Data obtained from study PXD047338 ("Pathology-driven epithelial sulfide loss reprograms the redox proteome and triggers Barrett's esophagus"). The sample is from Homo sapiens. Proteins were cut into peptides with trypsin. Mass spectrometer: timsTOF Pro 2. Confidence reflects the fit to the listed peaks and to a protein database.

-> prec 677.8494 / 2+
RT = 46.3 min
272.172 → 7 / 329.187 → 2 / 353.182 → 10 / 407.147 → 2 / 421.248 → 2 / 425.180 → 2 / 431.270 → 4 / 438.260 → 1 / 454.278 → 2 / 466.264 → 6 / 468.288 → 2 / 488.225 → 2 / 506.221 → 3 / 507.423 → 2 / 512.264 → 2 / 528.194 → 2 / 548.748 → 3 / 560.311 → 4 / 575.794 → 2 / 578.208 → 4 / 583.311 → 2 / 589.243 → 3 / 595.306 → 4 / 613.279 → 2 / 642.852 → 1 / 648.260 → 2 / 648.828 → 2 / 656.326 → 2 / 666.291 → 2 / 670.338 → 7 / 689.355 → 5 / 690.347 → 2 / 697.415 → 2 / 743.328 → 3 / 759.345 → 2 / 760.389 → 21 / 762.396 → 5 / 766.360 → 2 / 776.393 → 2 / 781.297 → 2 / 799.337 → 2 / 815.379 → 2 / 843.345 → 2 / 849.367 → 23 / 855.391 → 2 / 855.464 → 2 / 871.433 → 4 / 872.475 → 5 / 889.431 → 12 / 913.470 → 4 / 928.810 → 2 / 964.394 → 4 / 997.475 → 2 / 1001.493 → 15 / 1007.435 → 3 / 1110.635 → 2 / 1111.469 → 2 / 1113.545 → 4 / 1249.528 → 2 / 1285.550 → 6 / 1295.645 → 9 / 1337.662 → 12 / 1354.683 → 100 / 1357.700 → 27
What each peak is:
431.27,y3
560.31,y4
689.36,y5
760.39,y6
889.43,y7
353.18,b3
466.26,b4
595.31,b5
1113.55,y9-NH3
1354.68,precursor
Best hit: (pyro)-QLQLEAEEQRK
Est. probability: 99%
Mods: cyclisation to pyroglutamate on the N-terminus
Chemical formula: C57H95N17O21
Monoisotopic mass: 1353.6888 Da
Mass error: -3.4 ppm
Species: Homo sapiens
Measured neutral mass: 1353.684 Da
Order taken from the database: Q1-Q3, Q9-K11